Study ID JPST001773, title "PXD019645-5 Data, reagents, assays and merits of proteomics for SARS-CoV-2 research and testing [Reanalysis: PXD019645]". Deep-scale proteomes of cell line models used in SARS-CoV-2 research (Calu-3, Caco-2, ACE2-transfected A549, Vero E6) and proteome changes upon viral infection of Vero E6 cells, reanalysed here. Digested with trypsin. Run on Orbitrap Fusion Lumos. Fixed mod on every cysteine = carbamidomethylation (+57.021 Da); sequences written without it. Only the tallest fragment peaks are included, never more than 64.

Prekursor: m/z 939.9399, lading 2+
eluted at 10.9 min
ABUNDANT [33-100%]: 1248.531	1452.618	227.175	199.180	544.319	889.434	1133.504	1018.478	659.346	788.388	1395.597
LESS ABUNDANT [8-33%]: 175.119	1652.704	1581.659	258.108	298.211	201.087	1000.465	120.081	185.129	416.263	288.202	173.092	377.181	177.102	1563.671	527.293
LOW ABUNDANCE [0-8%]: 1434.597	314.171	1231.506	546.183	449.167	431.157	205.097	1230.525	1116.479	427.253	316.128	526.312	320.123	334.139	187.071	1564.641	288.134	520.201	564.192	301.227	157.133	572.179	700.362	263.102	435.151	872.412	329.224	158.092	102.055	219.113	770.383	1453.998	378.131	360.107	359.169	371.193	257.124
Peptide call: LLAEGFDDETEDQQLR, probability 99%
PTMs: none
Elemental formula: C79H123N21O32
Theoretical neutral mass: 1877.8643 Da
Mass error: +0.5 ppm
Share of listed intensity explained: 94%
Bonds covered: 14 of 15
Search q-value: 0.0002
Peak annotations:
  1248.531 y10
  1452.618 y12
  227.175 b2
  199.180 a2
  544.319 y4
  889.434 y7
  1133.504 y9
  1018.478 y8
  659.346 y5
  788.388 y6
  1395.597 y11
  175.119 y1
  1652.704 y14
  1581.659 y13
  258.108 int(AEG)
  298.211 b3
  201.087 int(AE)
  1000.465 y8-H2O
  120.081 imm(F)
  185.129 int(LA)
  416.263 y3
  288.202 y2
  173.092 int(AE-CO)
  177.102 int(GF-CO)
  527.293 y4-NH3
  1434.597 y12-H2O
  314.171 int(LAE)
  1231.506 y10-NH3
  449.167 int(EGFD)
  205.097 int(GF)
  1230.525 y10-H2O
  1116.479 y9-NH3
  427.253 b4
  316.128 int(EGF-H2O)
  526.312 y4-H2O
  320.123 int(GFD)
  334.139 int(EGF)
  187.071 int(EG)
  1564.641 y13-NH3
  157.133 int(LA-CO)
  263.102 int(FD)
  435.151 int(GFDD)
  872.412 y7-NH3
  158.092 y1-NH3
  102.055 imm(E)
  770.383 y6-H2O
  378.131 int(FDD)
  371.193 int(LAEG)
  257.124 int(QQ)